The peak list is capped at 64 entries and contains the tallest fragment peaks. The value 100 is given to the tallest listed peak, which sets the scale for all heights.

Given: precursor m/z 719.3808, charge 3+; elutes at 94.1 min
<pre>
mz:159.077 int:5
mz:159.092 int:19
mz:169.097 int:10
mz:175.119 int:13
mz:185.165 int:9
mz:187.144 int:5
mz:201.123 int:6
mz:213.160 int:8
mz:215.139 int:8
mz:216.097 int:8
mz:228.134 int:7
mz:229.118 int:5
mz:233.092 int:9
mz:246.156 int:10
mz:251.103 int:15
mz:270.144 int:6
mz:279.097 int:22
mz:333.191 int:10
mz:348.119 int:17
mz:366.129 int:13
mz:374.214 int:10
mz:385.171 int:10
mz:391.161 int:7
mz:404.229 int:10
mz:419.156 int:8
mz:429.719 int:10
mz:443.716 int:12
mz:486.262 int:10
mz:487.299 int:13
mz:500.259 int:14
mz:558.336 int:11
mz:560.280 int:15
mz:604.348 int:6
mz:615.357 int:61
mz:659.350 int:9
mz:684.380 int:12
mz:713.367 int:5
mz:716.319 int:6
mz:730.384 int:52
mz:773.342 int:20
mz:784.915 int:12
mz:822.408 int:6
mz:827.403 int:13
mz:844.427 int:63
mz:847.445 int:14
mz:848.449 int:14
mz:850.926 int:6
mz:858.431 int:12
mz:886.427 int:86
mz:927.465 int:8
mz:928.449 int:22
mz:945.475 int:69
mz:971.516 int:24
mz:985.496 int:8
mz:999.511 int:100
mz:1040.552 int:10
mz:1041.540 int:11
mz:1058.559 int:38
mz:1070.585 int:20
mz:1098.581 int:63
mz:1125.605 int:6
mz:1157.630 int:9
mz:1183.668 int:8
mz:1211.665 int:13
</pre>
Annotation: 175.119 y_1, 185.165 internal-LV-CO, 187.144 internal-LT-CO, 201.123 a_2, 213.160 internal-LV, 215.139 internal-LT, 216.097 internal-TN, 229.118 b_2, 246.156 y_2, 374.214 y_3, 443.716 b_8 2+, 487.299 y_4, 500.259 b_9 2+, 558.336 y_5, 615.357 y_6, 716.319 b_6, 730.384 y_7, 773.342 b_7, 827.403 y_8-NH3, 844.427 y_8, 858.431 a_8, 886.427 b_8, 927.465 y_9-H2O, 928.449 y_9-NH3, 945.475 y_9, 971.516 a_9, 999.511 b_9, 1040.552 y_10-H2O, 1041.540 y_10-NH3, 1058.559 y_10, 1070.585 a_10, 1098.581 b_10, 1157.630 y_11, 1183.668 a_11, 1211.665 b_11
Assignment: LDRDSEGLLVLTNDGALQAR (confidence 99%)
Elemental formula: C90H154N28O33
Calculated mass: 2155.1233 Da
Error: -1.3 ppm
Explained intensity: 73%
Precursor neutral mass: 2155.121 Da
Looks chimeric with: YDSAPATDGSGTALGWTVAWK (3+, m/z 718.68): 279.097 b_2, 333.191 y_2, 366.129 b_3, 404.229 y_3, 604.348 y_5, 847.445 y_7

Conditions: Protease: trypsin. How were the spectra acquired? On Q Exactive HF, using HCD.